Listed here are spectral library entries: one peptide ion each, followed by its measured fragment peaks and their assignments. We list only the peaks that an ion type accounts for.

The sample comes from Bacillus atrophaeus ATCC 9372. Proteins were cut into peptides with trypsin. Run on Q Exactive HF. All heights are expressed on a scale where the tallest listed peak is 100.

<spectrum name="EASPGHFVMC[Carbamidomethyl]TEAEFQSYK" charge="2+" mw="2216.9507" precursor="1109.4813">
<x>201.086 292.137 310.175 397.209 439.207 507.252 508.230 525.262 538.276 561.236 579.256 669.318 672.333 698.324 708.307 726.323 801.375 807.371 825.383 872.409 888.876 917.392 938.404 956.419 957.420 965.924 966.429 1001.456 1009.436 1100.488 1102.493 1262.537 1393.568 1399.561 1417.561 1492.646 1546.612 1547.620 1639.712 1675.694 1693.673</x>
<h>9.08 19.34 25.66 57.74 16.92 11.22 11.90 23.79 27.00 26.83 47.66 14.85 48.83 20.91 30.38 45.66 25.70 23.19 32.11 17.03 19.77 16.99 11.22 19.18 21.11 69.81 100.00 14.87 46.64 71.51 25.72 49.70 81.13 10.65 12.51 61.21 16.78 20.13 55.51 11.34 11.66</h>
<label>"b2+" "internal PGH" "y2+" "y3+" "internal PGHF" "y4-H2O+" "y4-NH3+" "y4+" "internal PGHFV" "b6-H2O+" "b6+" "internal PGHFVM" "y5+" "a7+" "b7-H2O+" "b7+" "y6+" "b8-H2O+" "b8+" "y7+" "y14++" "y15++" "b9-H2O+" "b9+" "y16-NH3++" "y16++" "y16++ 13C" "y8+" "y17++" "precursor-H2O++" "y9+" "y10+" "y11+" "b13-H2O+" "b13+" "y12+" "b14+" "b14+ 13C" "y13+" "b15-H2O+" "b15+"</label>
</spectrum>
Confidence in the match: very strong

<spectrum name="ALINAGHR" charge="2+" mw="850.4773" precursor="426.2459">
<x>86.097 110.071 157.134 175.119 185.128 228.135 277.645 334.185 369.199 440.235 537.253 554.278 667.365</x>
<h>100.00 6.54 61.47 13.84 33.30 6.10 6.19 10.32 11.93 25.07 5.04 49.27 18.41</h>
<label>"L/I immonium" "H immonium" "a2+" "y1+" "b2+" "internal IN" "y5++" "y6++" "y3+" "y4+" "y5-NH3+" "y5+" "y6+"</label>
</spectrum>
Confidence in the match: very strong

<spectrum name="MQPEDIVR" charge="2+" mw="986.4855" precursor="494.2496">
<x>70.066 72.081 84.045 86.097 101.071 102.055 104.053 175.119 232.112 243.079 260.106 342.127 364.700 387.268 419.726 455.212 502.298 631.339 728.392 839.424</x>
<h>21.47 23.82 6.78 49.02 5.31 3.45 81.20 14.99 3.18 16.83 23.58 4.35 24.10 10.48 4.16 3.33 11.30 9.83 100.00 4.71</h>
<label>"P immonium" "V immonium" "E-H2O immonium" "L/I immonium" "Q immonium" "E immonium" "M immonium" "y1+" "a2+" "b2-NH3+" "b2+" "internal PED" "y6++" "y3+" "y7-H2O++" "internal PEDI" "y4+" "y5+" "y6+" "y7-NH3+"</label>
</spectrum>
Confidence in the match: very strong

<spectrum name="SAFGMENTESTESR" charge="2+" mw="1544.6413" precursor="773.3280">
<x>120.081 131.081 159.076 175.118 205.096 262.150 336.135 363.165 391.192 579.269 694.294 708.309 809.354 906.382 923.405 1034.430 1052.449 1183.471 1222.483 1240.510</x>
<h>100.00 21.97 15.97 17.18 15.92 21.92 12.08 14.42 12.46 40.72 12.06 21.23 33.94 21.07 61.04 18.23 81.64 29.79 11.80 76.90</h>
<label>"F immonium" "a2+" "b2+" "y1+" "internal FG" "y2+" "internal FGM" "b4+" "y3+" "y5+" "y12++" "y6+" "y7+" "y8-NH3+" "y8+" "y9-H2O+" "y9+" "y10+" "y11-H2O+" "y11+"</label>
</spectrum>
Confidence in the match: very strong